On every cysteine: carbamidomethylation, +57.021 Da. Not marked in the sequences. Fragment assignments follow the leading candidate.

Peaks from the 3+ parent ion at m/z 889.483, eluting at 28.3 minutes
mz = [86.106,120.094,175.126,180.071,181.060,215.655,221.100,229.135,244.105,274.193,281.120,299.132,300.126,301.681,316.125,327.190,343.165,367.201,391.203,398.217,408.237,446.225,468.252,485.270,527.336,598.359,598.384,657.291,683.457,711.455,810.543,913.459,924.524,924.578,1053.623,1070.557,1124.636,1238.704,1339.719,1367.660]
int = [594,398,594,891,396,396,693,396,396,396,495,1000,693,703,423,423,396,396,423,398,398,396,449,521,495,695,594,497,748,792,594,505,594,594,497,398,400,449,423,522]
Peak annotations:
- y5 2+, 301.681
- b6, 598.359
- b7 +L, 711.455
- b8 +V, 810.543
- b9 +N, 924.578
- b10 +E, 1053.623
- b11 +A, 1124.636
- b12 +N, 1238.704
- y10-NH3, 1070.557
- b5-NH3, 468.252
- internal-VNE, 343.165
Sequence: RLGSAILVNEANELVGILSDGDVRR [90%]
Monoisotopic mass: 2665.4511 Da
Bond coverage: 8 of 24
Observed mass: 2665.427 Da
Residues whose order the peaks leave open: R1-I6, E13-D20, G21-R25

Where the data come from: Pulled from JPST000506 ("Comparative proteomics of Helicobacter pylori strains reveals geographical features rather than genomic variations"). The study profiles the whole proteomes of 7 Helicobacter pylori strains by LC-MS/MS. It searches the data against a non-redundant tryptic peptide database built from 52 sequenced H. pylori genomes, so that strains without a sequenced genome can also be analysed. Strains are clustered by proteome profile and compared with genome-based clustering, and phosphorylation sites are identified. Sample conditions: organism: Helicobacter pylori. The peptides come from proteins digested with trypsin.